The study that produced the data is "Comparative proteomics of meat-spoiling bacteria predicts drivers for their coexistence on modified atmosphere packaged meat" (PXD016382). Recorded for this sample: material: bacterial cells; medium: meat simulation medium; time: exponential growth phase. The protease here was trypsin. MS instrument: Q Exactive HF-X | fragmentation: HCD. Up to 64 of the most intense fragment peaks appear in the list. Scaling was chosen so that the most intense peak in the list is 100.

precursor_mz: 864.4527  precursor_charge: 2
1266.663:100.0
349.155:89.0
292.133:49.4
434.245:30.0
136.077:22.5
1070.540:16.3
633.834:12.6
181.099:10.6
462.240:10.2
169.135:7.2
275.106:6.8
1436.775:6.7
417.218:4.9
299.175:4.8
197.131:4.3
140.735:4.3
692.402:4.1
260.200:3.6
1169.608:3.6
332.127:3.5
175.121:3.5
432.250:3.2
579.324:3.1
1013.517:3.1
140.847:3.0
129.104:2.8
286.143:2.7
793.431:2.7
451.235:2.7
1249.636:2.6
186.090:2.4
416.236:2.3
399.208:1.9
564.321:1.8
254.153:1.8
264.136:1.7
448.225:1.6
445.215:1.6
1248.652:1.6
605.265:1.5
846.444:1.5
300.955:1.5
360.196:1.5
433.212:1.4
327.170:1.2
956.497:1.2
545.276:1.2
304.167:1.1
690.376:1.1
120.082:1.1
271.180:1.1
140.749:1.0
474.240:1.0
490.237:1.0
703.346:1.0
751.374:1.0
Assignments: 1266.663 y11 | 349.155 b3 | 292.133 b2 | 434.245 a4 | 136.077 immonium Y | 1070.540 y9 | 633.834 y11^2 | 462.240 b4 | 169.135 int PV-CO | 275.106 b2-NH3 | 1436.775 y13 | 299.175 int QGI | 197.131 int PV | 1169.608 y10 | 332.127 b3-NH3 | 175.121 y1 | 1013.517 y8 | 793.431 y6 | 451.235 y3 | 1249.636 y11-NH3 | 186.090 int QG | 564.321 y4 | 254.153 int PVG | 264.136 a2 | 445.215 b4-NH3 | 1248.652 y11-H2O | 956.497 y7 | 304.167 y2 | 690.376 y12^2 | 120.082 immonium F | 474.240 int PVGGY
Possible identities:
#1 YQGIPVGGYTQIFER (0.99)
Modifications: none
Precursor error: +13.3 ppm
Bonds covered: 12 of 14
Neutral mass: 1726.891 Da